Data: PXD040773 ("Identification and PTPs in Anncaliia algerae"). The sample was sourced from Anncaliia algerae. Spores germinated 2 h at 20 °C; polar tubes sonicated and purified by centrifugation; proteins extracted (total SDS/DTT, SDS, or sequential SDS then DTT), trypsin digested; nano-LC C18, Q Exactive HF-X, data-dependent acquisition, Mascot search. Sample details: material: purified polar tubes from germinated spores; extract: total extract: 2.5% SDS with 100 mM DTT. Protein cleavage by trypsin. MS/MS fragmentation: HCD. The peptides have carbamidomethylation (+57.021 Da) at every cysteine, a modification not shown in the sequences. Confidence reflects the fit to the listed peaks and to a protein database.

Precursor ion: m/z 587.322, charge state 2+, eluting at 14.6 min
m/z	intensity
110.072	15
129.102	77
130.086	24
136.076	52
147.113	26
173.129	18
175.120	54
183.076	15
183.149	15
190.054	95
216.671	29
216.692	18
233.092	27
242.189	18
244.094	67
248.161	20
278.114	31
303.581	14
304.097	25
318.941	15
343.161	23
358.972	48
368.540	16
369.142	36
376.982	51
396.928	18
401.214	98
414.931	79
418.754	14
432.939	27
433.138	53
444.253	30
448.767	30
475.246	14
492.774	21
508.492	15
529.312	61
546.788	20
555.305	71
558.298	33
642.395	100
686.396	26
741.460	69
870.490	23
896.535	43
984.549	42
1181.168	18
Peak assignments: imm. Y = 136.076; y1 = 175.120; b2 = 278.114; y4 = 444.253; y8++ = 448.767; y5 = 558.298; y6 = 686.396; y8 = 896.535
Rank 1: YNPLKNPTAR
Chance of being right: 99%
Modifications: none
Molecular formula: C52H84N16O15
Theoretical neutral mass: 1172.6302 Da
Share of listed intensity explained: 17%
Cleavages seen: 5 of 9
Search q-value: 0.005
Precursor neutral mass: 1172.629 Da
Stretches of unproven order: Y1-N2, P3-L4, P7-A9